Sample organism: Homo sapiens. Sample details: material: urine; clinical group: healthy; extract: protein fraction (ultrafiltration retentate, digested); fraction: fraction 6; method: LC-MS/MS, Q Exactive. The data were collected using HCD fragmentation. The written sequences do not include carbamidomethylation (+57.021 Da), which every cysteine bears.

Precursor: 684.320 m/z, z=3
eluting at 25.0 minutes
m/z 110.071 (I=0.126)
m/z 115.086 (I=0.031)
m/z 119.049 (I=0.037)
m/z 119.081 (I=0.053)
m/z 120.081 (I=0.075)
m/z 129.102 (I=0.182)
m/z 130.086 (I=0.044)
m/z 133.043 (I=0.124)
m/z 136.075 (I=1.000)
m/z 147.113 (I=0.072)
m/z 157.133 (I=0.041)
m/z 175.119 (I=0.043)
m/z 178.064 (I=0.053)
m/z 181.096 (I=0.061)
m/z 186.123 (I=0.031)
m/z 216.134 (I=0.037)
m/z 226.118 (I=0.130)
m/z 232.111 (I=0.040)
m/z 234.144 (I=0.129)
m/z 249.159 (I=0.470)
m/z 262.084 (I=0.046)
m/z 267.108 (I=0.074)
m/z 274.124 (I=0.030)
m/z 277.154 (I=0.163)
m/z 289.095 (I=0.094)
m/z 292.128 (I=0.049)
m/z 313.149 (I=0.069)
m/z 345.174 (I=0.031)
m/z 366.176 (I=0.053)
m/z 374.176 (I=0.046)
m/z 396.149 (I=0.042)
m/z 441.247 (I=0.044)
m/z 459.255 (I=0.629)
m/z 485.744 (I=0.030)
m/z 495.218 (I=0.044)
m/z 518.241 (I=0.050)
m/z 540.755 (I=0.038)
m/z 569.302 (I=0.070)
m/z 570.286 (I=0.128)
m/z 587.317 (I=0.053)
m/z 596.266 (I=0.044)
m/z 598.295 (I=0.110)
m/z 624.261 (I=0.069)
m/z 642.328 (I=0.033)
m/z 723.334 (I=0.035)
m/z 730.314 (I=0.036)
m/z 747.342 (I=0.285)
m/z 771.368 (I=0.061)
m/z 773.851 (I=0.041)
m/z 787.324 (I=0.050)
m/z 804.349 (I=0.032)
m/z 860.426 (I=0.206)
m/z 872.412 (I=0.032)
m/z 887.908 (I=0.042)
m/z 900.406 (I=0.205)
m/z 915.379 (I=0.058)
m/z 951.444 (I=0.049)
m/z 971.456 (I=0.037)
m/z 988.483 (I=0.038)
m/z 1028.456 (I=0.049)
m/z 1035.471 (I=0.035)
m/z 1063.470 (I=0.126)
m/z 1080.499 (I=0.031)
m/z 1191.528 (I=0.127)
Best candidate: YLVEHEEYQLCQPQSK (near certain, 99%)
Modifications: only the fixed ones; Chemical formula: C90H135N23O30S; Explained intensity: 83%; Bonds covered: 12 of 15; Protein match: Ephrin-A1 (EFNA1, P20827); Measured neutral mass: 2049.938 Da; Stretches of unproven order: Y1-L2, V3-E4, P13-Q14
Ion assignments: imm. H = 110.071; y1-H2O = 129.102; y1-NH3 = 130.086; imm. C(cam) = 133.043; imm. Y = 136.075; y1 = 147.113; y2-H2O = 216.134; internal QP = 226.118; y2 = 234.144; a2 = 249.159; internal EH = 267.108; b2 = 277.154; internal CQ = 289.095; internal YQ = 292.128; internal PQS = 313.149; y3-NH3 = 345.174; internal VEH = 366.176; y6^2 = 374.176; internal EHE = 396.149; y4-H2O = 441.247; y4 = 459.255; y8-H2O^2 = 485.744; internal VEHE = 495.218; y5-H2O = 569.302; y5-NH3 = 570.286; y5 = 587.317; b9^2 = 596.266; b5 = 642.328; y6-NH3 = 730.314; y6 = 747.342; b6 = 771.368; y12^2 = 773.851; y7 = 860.426; a7 = 872.412; y14^2 = 887.908; b7 = 900.406; y8-NH3 = 971.456; y8 = 988.483; a8 = 1035.471; b8 = 1063.470; b9 = 1191.528